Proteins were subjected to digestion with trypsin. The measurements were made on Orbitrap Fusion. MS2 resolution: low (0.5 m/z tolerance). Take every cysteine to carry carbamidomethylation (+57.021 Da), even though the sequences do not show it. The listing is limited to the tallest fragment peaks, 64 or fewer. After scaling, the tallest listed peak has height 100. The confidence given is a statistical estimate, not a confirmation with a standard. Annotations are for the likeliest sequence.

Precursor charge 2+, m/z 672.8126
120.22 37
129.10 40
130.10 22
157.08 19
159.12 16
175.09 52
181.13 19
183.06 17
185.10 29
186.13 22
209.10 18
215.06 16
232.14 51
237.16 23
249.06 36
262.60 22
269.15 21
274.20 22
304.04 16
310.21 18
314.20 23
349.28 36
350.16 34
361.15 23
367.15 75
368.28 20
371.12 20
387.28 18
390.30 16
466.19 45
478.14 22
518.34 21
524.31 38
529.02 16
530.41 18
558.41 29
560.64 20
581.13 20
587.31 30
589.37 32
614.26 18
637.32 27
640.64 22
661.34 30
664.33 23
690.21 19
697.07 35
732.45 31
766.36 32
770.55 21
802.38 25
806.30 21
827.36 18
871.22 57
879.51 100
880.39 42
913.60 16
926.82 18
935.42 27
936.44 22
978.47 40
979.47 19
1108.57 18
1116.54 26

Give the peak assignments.
y1 +R: 175.09
y2 +G: 232.14
y3 +E: 361.15
y5 +FE: 637.32
y6 +E: 766.36
y7 +I: 879.51
y8 +V: 978.47
y9(2+) +H: 558.41
b3 +DNH: 367.15
b4 +V: 466.19
y1-H2O: 157.08
a7: 827.36
F immonium: 120.22
b3 isotope: 368.28
y7 isotope: 880.39
y8 isotope: 979.47

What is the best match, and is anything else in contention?
  DNHVIEFEEGR: secure, 99%

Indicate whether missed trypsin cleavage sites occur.
None.

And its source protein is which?
Transcriptional regulator, TetR family protein (MSMEG_0859, A0QQS3), residues 256 to 266.

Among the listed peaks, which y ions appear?
y1, y2, y3, y5, y6, y7, y8 and y9.